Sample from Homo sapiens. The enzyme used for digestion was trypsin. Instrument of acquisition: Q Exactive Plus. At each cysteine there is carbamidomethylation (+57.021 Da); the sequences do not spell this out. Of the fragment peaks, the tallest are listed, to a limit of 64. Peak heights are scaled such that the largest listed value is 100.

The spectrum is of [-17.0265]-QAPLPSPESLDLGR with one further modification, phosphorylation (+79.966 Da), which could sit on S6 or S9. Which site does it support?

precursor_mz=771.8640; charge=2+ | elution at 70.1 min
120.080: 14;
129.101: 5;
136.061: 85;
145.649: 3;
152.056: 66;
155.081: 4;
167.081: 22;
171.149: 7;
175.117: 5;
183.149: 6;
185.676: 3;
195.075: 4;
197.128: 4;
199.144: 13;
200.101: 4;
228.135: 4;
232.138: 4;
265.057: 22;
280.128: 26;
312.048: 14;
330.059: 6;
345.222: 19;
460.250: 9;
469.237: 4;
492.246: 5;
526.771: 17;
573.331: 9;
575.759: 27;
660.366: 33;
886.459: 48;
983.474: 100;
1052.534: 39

The modified site is S6, giving [-17.0265]-QAPLPS[+79.9663]PESLDLGR. The evidence from y6 at 660.366 and y8 at 886.459 fits S6 and not S9.

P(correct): 0.99
Identified fragments:
- y1, 175.117
- y2, 232.138
- y3, 345.222
- y4, 460.250
- y5, 573.331
- y6, 660.366
- y8, 886.459
- y10++, 575.759
- b3, 280.128
- y10-H3PO4, 1052.534
- y10-H3PO4++, 526.771
- a2, 155.081